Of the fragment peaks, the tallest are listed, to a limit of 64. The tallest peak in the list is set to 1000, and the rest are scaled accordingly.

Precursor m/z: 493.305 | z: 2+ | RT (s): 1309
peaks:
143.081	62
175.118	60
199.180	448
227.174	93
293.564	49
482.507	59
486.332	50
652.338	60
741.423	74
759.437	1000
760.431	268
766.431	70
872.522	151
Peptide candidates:
  LLGSEIVVR [99%]
Mods: none | Elemental formula: C44H80N12O13 | Calculated monoisotopic mass: 984.5968 Da | Cleavages seen: 4 of 8 | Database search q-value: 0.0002 | Source protein: Acetolactate synthase (ilvB, A0A4P9C821) | Location: 7-15 | Order taken from the database: G3-E5, I6-V8
Ions assigned: 175.12 y1; 486.33 y4; 759.44 y7; 872.52 y8; 227.17 b2; 741.42 y7-H2O; 199.18 a2

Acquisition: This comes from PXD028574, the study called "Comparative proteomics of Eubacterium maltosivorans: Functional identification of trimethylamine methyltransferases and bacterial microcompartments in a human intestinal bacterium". The sample derives from Eubacterium maltosivorans. The digestion used trypsin. The spectra come from Orbitrap Exploris 480, and fragmentation was by HCD.